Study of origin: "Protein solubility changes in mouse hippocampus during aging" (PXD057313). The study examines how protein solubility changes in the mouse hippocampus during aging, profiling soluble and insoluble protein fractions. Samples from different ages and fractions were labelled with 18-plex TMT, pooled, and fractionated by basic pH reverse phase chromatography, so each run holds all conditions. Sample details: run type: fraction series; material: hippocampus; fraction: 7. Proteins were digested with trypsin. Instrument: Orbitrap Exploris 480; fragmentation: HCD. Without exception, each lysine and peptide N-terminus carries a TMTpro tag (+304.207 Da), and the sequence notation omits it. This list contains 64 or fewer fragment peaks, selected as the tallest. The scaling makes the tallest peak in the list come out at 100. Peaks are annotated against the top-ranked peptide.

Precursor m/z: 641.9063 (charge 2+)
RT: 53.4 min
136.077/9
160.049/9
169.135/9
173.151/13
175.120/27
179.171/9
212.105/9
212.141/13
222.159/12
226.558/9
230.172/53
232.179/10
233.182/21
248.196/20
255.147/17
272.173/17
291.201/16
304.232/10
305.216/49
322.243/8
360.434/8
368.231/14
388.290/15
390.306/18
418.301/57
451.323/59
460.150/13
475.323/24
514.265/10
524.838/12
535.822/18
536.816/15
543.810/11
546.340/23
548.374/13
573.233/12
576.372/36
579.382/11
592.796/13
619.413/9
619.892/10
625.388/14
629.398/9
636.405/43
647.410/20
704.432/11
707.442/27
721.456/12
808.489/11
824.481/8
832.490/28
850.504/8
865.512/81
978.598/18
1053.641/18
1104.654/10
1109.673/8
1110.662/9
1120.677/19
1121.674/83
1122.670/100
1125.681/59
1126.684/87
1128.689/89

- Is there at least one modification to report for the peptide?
  None to report.

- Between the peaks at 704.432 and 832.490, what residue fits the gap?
  The two peaks differ by 128.058; this matches glutamine (Q), residue mass 128.059.

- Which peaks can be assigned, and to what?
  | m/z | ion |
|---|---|
| 451.323 | y1 |
| 579.382 | y2 |
| 636.405 | y3 |
| 707.442 | y4 |
| 808.489 | y5 |
| 865.512 | y6 |
| 418.301 | b1 |
| 475.323 | b2 |
| 576.372 | b3 |
| 647.410 | b4 |
| 704.432 | b5 |
| 832.490 | b6 |
| 629.398 | b4-H2O |
| 390.306 | a1 |
| 548.374 | a3 |
| 619.413 | a4 |
| 305.216 | intact tag |

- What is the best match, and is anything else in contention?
  LGTAGQK
Certainty: confident, 99%
Alternative assignments: none

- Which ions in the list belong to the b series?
  b1, b2, b3, b4, b5 and b6.

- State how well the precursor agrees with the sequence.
  Theoretical m/z 641.9024; mass error +6.1 ppm.

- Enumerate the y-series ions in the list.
  y1, y2, y3, y4, y5 and y6.